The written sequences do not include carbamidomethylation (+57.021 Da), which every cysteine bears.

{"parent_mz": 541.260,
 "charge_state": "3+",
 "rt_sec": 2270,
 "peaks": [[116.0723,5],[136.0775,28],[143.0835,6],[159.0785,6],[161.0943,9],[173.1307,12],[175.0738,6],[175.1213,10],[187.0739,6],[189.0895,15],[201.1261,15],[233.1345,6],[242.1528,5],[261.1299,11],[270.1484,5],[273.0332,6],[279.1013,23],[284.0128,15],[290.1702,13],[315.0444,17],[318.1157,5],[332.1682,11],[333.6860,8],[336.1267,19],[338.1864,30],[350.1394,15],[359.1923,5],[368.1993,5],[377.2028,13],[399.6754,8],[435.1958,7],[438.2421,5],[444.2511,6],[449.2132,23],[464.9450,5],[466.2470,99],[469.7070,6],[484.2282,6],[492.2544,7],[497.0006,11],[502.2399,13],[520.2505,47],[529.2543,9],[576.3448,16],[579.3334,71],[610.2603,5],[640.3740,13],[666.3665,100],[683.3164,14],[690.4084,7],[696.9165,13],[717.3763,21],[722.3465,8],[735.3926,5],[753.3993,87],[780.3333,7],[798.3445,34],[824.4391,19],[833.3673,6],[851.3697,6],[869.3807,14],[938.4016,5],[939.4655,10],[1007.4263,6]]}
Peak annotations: 136.0775 = immonium Y, 159.0785 = internal-AS, 161.0943 = a2, 173.1307 = internal-SI-28, 175.0738 = internal-SS, 175.1213 = y1, 187.0739 = internal-DA, 189.0895 = b2, 201.1261 = internal-SI, 233.1345 = internal-M(ox)L-28, 242.1528 = internal-IQ, 261.1299 = internal-M(ox)L, 279.1013 = internal-YD, 290.1702 = y4(2+), 318.1157 = b3-18, 332.1682 = internal-M(ox)LA, 333.6860 = y5(2+), 336.1267 = b3, 338.1864 = y2, 350.1394 = internal-AYD, 368.1993 = y6-18(2+), 377.2028 = y6(2+), 449.2132 = b4, 466.2470 = y3, 492.2544 = a5, 502.2399 = b5-18, 520.2505 = b5, 579.3334 = y4, 666.3665 = y5, 683.3164 = b6, 735.3926 = y6-18, 753.3993 = y6, 780.3333 = b7-18, 798.3445 = b7, 824.4391 = y7, 851.3697 = b8-18, 869.3807 = b8, 938.4016 = b9-18, 939.4655 = y8
Call: STM(ox)LAYDASSIQYR [very strong, 99%]
Modified residues: oxidation on M3
Calculated mass: 1620.7454 Da
Source protein: Gamma-aminobutyric acid receptor subunit beta-2 (GABRB2, P47870)
Species: Homo sapiens
Order taken from the database: S1-T2

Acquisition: This sample is of Homo sapiens origin. Proteolysis was carried out with trypsin. Dissociation method: HCD.